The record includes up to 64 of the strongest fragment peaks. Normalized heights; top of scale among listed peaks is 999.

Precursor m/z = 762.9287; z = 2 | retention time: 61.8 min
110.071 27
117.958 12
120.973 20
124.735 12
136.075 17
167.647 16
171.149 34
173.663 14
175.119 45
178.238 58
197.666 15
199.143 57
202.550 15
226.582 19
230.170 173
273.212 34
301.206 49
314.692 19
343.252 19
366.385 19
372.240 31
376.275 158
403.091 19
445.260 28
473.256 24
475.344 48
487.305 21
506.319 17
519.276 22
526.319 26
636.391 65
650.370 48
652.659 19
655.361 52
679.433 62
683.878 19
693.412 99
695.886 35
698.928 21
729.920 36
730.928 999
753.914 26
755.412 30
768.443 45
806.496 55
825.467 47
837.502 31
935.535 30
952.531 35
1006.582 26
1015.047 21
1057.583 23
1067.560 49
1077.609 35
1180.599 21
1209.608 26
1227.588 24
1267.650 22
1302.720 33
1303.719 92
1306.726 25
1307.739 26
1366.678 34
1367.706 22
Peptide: [+229.1629]-AM[+15.9949]AAELGPYK[+229.1629]
Match confidence: 0.99
Molecular formula: C63[13C]8H115N13[15N]2O19S; Calculated monoisotopic mass: 1523.8423 Da; Precursor error: +0.3 ppm; Explained intensity: 59%; Backbone bonds with an ion: 8 of 9; Residues the ladder does not order: P8-Y9
Annotation:
376.275  y1
636.391  y3
693.412  y4
806.496  y5
935.535  y6
1006.582  y7
1077.609  y8
301.206  b1
519.276  b3
526.319  b4-CH4SO
655.361  b5-CH4SO
768.443  b6-CH4SO
825.467  b7-CH4SO
273.212  a1
730.928  precursor-CH4SO(2+)
753.914  precursor-H2O(2+)
136.075  Imm-Y
230.170  whole tag

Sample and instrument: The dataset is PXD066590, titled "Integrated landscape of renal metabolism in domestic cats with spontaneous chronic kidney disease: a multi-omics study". Origin (species): Felis catus. Conditions of this sample: material: kidney cortex. The protease here was trypsin. Note that the instrument was Orbitrap Fusion Lumos.